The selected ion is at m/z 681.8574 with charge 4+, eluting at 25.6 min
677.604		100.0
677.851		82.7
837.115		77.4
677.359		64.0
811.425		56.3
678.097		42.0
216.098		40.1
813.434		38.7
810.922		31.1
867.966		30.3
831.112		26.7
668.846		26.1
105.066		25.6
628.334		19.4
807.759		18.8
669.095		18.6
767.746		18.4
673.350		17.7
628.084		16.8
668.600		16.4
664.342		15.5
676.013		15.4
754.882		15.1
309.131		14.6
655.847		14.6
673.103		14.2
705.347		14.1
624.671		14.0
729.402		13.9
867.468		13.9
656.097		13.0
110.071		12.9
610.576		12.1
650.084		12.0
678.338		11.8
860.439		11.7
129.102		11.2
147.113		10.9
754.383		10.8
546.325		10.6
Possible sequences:
- SQAHDSILRVLSVDRDRDDNATLK - 90%
Mods: none | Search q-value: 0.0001 | Protein match: Uncharacterized protein (Amuc_0126, B2ULS6) | Residues: 608-631 | Stretches of unproven order: S1-Q2, S6-D19, N20-L23
Peaks accounted for:
677.604		100.0 precursor-NH3^4
677.851		82.7 precursor-NH3^4 isotope
837.115		77.4 y22^3
677.359		64.0 precursor-H2O^4
811.425		56.3 n/a
678.097		42.0 precursor-NH3^4 2nd isotope
216.098		40.1 b2
813.434		38.7 y21^3
810.922		31.1 n/a
867.966		30.3 n/a
831.112		26.7 n/a
668.846		26.1 n/a
105.066		25.6 n/a
628.334		19.4 y22^4 isotope
807.759		18.8 n/a
669.095		18.6 n/a
767.746		18.4 y20^3
673.350		17.7 n/a
628.084		16.8 y22^4
668.600		16.4 n/a
664.342		15.5 n/a
676.013		15.4 n/a
754.882		15.1 n/a
309.131		14.6 n/a
655.847		14.6 n/a
673.103		14.2 n/a
705.347		14.1 n/a
624.671		14.0 n/a
729.402		13.9 y19^3
867.468		13.9 n/a
656.097		13.0 n/a
110.071		12.9 imm H
610.576		12.1 n/a
650.084		12.0 n/a
678.338		11.8 n/a
860.439		11.7 n/a
129.102		11.2 y1-H2O
147.113		10.9 y1
754.383		10.8 n/a
546.325		10.6 y5

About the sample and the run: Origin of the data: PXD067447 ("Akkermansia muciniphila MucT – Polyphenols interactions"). The analysed material came from Akkermansia muciniphila ATCC BAA-835. Recorded for this sample: strain: MucT (ATCC BAA-835); material: cells; medium: basal medium; treatment: vehicle control; time: 12 h. Digestion: trypsin. Spectra from Orbitrap Exploris 480, fragmentation method HCD.